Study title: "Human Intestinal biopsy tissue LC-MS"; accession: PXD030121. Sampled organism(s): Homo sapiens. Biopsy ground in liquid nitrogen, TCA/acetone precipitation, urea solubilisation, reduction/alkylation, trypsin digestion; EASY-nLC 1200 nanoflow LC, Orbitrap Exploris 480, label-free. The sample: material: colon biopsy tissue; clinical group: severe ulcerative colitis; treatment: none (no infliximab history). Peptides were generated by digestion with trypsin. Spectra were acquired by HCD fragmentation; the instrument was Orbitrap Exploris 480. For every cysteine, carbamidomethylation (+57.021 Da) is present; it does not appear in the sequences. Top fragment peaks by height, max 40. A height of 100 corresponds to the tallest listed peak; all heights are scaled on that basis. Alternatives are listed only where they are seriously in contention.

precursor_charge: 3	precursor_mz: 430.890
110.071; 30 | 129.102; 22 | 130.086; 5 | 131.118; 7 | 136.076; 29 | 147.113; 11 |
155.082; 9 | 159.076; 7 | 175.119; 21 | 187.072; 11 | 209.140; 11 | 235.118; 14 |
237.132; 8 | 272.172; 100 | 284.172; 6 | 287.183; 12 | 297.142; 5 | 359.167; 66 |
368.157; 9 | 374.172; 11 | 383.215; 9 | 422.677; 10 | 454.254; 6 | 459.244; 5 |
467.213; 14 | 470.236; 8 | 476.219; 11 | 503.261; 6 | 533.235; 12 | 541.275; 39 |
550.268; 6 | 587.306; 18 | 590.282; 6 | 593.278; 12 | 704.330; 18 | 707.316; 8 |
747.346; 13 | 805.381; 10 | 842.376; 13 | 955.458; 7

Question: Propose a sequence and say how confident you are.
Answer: HVVLGEDSAHAR
Assignment confidence: high, 99%

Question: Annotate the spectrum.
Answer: {"y1": 175.119, "y3": 383.215, "y4": 454.254, "y8": 842.376, "y9": 955.458, "b2": 237.132, "a2": 209.140, "H immonium": 110.071}

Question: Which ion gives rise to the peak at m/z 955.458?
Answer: m/z 955.458 is y9: the last 9 residues (LGEDSAHAR), charge 1+.

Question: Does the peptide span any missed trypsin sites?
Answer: No missed sites.